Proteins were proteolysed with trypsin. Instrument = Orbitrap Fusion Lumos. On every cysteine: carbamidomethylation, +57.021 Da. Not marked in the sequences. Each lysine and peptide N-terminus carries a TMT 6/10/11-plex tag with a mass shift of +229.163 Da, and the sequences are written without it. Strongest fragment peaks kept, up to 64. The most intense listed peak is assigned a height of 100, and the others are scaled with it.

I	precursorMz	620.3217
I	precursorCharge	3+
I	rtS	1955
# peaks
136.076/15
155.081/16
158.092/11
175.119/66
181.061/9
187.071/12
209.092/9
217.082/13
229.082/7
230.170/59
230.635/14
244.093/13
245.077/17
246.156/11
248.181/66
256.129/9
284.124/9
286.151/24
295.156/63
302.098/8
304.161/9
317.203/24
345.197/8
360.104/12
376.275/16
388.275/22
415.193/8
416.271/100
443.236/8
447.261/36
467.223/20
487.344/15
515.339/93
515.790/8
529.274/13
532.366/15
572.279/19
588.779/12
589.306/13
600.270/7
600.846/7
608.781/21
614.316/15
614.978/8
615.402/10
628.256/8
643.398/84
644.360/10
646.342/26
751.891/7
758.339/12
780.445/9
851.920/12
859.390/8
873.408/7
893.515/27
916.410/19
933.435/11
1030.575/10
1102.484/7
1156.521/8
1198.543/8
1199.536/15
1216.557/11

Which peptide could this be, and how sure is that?
SVVQPGEGTADERER - high

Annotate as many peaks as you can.
416.271  b2
515.339  b3
643.398  b4
175.119  y1
295.156  y4(2+)
230.170  intact tag
317.203  b1
286.151  y2-H2O
388.275  a2
608.781  y11(2+)
467.223  y8(2+)
572.279  y4-NH3
916.410  y8-NH3
245.077  internal DE
155.081  internal PG
1199.536  y11-NH3
487.344  a3
614.316  prec-H2O(3+)
230.635  y3(2+)
244.093  internal GEG
217.082  internal DE-CO
589.306  y4
187.071  internal GE
758.339  y6-NH3
158.092  y1-NH3
1216.557  y11
933.435  y8
615.402  a4
304.161  y2
284.124  internal PGE
780.445  b6-NH3
443.236  y3-NH3
415.193  internal ERE
1198.543  y11-H2O
859.390  y7-NH3
1102.484  y10-NH3
600.270  y11-NH3(2+)

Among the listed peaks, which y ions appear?
y1, y2, y3, y4, y8 and y11.

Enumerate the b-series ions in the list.
b1, b2, b3 and b4.

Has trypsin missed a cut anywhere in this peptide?
The enzyme failed to cut after R13, giving a count of 1.